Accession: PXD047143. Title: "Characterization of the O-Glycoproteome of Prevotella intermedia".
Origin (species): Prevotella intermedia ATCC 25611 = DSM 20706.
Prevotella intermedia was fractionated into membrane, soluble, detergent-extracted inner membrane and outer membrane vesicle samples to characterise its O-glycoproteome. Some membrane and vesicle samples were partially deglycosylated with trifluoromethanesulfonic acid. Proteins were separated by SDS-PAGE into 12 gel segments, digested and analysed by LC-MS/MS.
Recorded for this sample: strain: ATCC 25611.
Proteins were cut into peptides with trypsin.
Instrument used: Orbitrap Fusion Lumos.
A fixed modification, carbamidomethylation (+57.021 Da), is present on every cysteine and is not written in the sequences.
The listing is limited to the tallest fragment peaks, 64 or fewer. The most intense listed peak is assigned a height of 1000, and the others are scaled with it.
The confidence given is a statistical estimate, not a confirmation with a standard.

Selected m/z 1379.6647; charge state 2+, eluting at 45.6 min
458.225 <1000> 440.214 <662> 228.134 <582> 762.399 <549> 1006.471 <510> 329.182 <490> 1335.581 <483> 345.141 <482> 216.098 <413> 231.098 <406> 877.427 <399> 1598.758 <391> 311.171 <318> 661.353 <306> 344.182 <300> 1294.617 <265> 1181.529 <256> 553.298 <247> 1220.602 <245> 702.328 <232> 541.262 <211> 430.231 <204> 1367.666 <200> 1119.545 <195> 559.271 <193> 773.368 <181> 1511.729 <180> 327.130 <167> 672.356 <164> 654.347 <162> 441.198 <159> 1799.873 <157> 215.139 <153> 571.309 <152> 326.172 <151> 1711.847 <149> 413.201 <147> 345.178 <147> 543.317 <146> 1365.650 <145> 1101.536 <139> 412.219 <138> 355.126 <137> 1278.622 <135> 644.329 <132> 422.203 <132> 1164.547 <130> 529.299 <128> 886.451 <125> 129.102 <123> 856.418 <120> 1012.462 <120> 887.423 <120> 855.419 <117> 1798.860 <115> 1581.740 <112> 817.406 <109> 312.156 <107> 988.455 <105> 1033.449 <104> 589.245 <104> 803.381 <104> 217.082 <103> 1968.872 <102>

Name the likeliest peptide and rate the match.
INTEITGGSSSISGSFTIEDTKDLANT (almost certain, 99%)

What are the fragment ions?
215.139,IT internal
216.098,y_2-H2O
217.082,y_2-NH3
228.134,b_2
231.098,TE internal
311.171,b_3-H2O
312.156,b_3-NH3
326.172,TEI-H2O internal
327.130,NTE-H2O internal
329.182,b_3
344.182,TEI internal
345.141,NTE internal
345.178,DTK internal
430.231,a_4
440.214,b_4-H2O
441.198,b_4-NH3
458.225,b_4
543.317,a_5
553.298,b_5-H2O
571.309,b_5
644.329,y_6-NH3
654.347,b_6-H2O
661.353,y_6
672.356,b_6
762.399,y_7
855.419,b_9-H2O
856.418,y_16++
877.427,y_8
988.455,y_9-H2O
1006.471,y_9
1101.536,y_10-H2O
1119.545,y_10
1220.602,y_11
1367.666,y_12
1511.729,y_14
1581.740,y_15-NH3
1598.758,y_15
1711.847,y_16
1798.860,y_17
1799.873,y_17 13C